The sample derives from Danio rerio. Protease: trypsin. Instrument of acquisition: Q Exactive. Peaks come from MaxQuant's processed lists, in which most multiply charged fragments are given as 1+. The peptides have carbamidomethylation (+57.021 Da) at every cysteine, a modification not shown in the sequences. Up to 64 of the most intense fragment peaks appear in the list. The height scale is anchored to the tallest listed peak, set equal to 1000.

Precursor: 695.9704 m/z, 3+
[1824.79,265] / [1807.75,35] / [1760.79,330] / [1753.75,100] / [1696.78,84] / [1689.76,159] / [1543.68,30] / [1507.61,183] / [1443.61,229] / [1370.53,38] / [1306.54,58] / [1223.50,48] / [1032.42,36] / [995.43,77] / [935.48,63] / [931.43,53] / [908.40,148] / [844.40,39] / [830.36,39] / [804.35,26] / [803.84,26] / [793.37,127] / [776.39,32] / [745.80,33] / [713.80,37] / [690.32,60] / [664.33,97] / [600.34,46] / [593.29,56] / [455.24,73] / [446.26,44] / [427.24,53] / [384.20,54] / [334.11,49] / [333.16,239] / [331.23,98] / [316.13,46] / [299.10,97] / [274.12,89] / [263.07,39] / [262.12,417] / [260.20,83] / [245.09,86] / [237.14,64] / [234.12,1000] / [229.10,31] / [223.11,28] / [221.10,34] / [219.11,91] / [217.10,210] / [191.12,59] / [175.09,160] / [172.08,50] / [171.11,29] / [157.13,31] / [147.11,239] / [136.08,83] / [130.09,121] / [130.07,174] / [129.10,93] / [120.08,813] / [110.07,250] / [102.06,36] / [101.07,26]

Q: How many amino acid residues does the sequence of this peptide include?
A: 18 residues.

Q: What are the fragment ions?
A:
- a2, 234.12
- F immonium, 120.08
- b2, 262.12
- y16-CH4SO, 1760.79
- y16, 1824.79
- H immonium, 110.07
- y1, 147.11
- b3, 333.16
- y13-CH4SO, 1443.61
- y13, 1507.61
- y15-CH4SO, 1689.76
- y8, 908.40
- y7, 793.37
- y1-NH3, 130.09
- y15, 1753.75
- y3, 331.23
- y6, 664.33
- y1-H2O, 129.10
- FA internal, 219.11
- b2-NH3, 245.09
- y2, 260.20
- y9, 995.43
- AFVH internal, 455.24
- VH internal, 237.14
- FA-CO internal, 191.12
- y5, 593.29
- FVH internal, 384.20
- AM(+15.99)D internal, 334.11
- b3-NH3, 316.13
- y4, 446.26
- M(+15.99)D internal, 263.07
- y8-CH4SO, 844.40
- E immonium, 102.06
- y16-NH3, 1807.75
- y13-NH3^2, 745.80
- y14^2, 803.84

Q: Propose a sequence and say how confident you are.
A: NFAFVHM(+15.99)NNSDEAM(+15.99)DAIK
Match probability: 0.99